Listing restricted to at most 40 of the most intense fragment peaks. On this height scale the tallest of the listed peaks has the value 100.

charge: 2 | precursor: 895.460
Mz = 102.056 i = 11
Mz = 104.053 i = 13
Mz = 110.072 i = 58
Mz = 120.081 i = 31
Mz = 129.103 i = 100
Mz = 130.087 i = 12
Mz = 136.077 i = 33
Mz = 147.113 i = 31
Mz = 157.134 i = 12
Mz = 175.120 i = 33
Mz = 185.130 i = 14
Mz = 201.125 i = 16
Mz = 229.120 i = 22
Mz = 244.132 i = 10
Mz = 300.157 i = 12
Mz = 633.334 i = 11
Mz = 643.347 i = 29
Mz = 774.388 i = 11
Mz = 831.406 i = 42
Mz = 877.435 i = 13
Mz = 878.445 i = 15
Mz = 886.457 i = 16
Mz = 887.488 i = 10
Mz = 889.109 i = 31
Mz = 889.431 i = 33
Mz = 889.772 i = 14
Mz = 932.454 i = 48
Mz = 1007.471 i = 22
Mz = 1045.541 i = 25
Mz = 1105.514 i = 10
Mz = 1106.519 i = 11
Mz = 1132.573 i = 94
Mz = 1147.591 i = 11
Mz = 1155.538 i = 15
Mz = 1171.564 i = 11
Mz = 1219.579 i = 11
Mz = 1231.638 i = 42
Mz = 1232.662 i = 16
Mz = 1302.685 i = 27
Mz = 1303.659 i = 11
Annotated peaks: 175.120 = y1 +R, 643.347 = y5, 774.388 = y6 +M, 831.406 = y7 +G, 932.454 = y8 +T, 1045.541 = y9 +L, 1132.573 = y10 +S, 1231.638 = y11 +V, 1302.685 = y12 +A, 229.120 = b2 +LD, 300.157 = b3 +A, 201.125 = a2, 886.457 = prec-H2O++, 102.056 = Imm-E, 104.053 = Imm-M
Leading candidate: LDASTAVSLTGMPELER (confident, 99%)
Calculated mass: 1788.8928 Da
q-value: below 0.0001
Source protein: Serine O-acetyltransferase (cysE, Q72EB6)
Organism: Nitratidesulfovibrio vulgaris
Residues the ladder does not order: L1-D2, S4-T5, P13-E16

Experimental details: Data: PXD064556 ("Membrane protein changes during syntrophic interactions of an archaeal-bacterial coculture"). Organisms in this study: Nitratidesulfovibrio vulgaris str. Hildenborough and Methanococcus maripaludis S2. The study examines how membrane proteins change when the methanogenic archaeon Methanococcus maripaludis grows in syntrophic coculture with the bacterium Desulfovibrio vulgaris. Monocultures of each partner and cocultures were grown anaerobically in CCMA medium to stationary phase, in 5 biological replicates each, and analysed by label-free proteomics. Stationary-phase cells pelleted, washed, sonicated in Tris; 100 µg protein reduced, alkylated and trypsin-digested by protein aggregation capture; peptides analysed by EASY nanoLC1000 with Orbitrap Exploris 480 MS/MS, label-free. The sample: material: whole cells; medium: CCMA medium, anaerobic, 37 °C; time: stationary phase. Digestion was done with trypsin. Mass spectrometer: Orbitrap Exploris 480. Fragmentation method: HCD.